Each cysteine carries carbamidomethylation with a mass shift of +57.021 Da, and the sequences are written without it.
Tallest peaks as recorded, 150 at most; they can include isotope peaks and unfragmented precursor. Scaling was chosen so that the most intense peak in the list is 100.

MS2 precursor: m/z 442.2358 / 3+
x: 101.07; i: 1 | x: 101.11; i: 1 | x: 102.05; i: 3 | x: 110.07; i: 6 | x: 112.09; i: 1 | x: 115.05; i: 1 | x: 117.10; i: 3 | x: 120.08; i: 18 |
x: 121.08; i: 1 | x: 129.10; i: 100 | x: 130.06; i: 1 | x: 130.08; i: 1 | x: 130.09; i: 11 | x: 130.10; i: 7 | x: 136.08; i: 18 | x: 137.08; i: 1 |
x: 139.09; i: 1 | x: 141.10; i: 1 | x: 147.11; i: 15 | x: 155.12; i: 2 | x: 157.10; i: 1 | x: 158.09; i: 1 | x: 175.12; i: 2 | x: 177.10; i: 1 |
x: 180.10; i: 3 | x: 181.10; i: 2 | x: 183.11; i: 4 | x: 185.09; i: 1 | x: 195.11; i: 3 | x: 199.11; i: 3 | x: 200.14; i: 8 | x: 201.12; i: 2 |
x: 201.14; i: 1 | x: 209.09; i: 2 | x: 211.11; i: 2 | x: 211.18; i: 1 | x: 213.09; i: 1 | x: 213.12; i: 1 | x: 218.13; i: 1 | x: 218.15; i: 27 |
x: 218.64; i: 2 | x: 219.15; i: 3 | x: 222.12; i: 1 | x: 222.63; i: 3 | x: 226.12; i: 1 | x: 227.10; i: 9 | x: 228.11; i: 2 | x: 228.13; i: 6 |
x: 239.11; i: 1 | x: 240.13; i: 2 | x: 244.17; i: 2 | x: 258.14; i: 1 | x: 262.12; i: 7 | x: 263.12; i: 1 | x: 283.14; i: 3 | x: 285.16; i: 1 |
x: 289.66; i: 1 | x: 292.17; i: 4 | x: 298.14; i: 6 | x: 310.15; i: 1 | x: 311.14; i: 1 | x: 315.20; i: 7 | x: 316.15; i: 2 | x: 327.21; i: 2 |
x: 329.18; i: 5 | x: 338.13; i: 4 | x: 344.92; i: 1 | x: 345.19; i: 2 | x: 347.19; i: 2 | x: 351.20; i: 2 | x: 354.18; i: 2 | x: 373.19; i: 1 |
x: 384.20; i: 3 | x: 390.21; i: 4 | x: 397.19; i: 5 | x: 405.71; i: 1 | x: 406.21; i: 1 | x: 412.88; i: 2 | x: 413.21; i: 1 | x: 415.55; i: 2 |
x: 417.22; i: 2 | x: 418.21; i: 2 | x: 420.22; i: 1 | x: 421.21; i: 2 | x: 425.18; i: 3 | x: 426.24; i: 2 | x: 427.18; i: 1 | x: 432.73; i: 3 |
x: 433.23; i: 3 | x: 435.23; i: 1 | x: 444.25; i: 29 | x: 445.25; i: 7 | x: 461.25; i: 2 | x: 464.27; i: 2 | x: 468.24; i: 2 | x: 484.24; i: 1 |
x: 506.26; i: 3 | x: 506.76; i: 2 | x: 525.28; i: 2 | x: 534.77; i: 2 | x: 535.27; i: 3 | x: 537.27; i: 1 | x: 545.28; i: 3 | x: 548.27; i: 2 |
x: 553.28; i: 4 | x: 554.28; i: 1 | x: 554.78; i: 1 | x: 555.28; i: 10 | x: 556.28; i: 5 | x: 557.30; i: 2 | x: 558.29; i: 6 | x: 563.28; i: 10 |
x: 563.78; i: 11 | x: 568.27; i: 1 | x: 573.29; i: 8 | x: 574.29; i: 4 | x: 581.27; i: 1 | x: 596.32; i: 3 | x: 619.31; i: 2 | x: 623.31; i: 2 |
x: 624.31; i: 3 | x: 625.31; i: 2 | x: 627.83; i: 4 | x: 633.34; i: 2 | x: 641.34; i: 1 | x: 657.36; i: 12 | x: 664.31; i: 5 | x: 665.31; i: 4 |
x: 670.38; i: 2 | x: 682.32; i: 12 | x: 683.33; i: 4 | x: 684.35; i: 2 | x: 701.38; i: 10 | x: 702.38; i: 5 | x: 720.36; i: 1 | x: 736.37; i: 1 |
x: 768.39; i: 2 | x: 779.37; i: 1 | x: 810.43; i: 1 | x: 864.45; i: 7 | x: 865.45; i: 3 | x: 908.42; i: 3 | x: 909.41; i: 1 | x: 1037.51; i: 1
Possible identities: {"AKGGFYKEPEAK": "99%"}
Modifications: none
Precursor mass error: +2.5 ppm
Share of listed intensity explained: 63%
Species: Toxoplasma gondii
Precursor neutral mass: 1323.686 Da
Residues the ladder does not order: A1-K2
What each peak is:
129.10,y1-H2O
444.25,y4
218.15,y2
136.08,imm(Y)
120.08,b3-H2O++
147.11,y1
563.78,y10++ M+1
130.09,y1-NH3
555.28,y5-H2O
563.28,y10++
701.38,y6
573.29,y5
200.14,b2
262.12,internal-GGF
445.25,y4 M+1
864.45,y7
298.14,internal-PEA
329.18,y3-H2O
556.28,y5-H2O M+1
702.38,y6 M+1
183.11,b2-NH3
574.29,y5 M+1
390.21,internal-KGGF
102.05,imm(E)
865.45,y7 M+1
624.31,b6
222.63,y4++
432.73,y7++
596.32,a6
506.26,y8++
425.18,internal-GGFY
219.15,y2 M+1
347.19,y3
461.25,b5
534.77,y9++
240.13,b3-NH3
625.31,b6 M+1
506.76,y8++ M+1
684.35,y6-NH3
201.12,y2-NH3
351.20,y6++
137.08,imm(Y) M+1
101.11,imm(K)
484.24,internal-KEPE
263.12,internal-GGF M+1
568.27,internal-FYKE
427.18,internal-EPEA
201.14,b2 M+1
222.12,b5-H2O++

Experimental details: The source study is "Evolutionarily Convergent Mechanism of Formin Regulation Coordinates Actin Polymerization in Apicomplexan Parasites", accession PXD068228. The sample was obtained from Toxoplasma gondii ME49. Sample conditions: strain: ME49; extract: in-gel tryptic digest. Protease for the digest: trypsin. The instrument used was Orbitrap Eclipse.